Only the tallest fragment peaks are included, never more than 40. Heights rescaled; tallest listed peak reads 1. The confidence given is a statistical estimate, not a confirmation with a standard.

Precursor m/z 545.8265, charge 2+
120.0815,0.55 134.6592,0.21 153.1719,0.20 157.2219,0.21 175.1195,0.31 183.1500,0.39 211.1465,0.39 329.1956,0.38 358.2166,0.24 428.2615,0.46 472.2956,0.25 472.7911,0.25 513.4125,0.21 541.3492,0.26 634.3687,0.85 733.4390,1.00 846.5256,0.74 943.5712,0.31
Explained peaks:
  175.1195 y1 +R
  634.3687 y5
  733.4390 y6 +V
  846.5256 y7 +L
  943.5712 y8 +P
  472.2956 y8²⁺
  358.2166 b3 +FPL
  183.1500 internal PL-CO
  211.1465 internal PL
  120.0815 immonium F
Sequences that fit:
  FPLVAQIFR: 99%
PTMs: none
Molecular formula: C54H83N13O11
Monoisotopic mass: 1089.6335 Da
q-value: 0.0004
Observed mass: 1089.638 Da

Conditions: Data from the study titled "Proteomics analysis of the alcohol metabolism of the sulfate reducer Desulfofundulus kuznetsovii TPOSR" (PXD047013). The sample originates from Desulfofundulus sp. TPOSR. Sample details: strain: TPOSR (DSM 110707); genome: GCF_011393055.1; material: cells; treatment: lactate (20 mM) as electron donor; time: mid-exponential phase. The proteins were cleaved with trypsin. Acquired on Orbitrap Exploris 480 with HCD.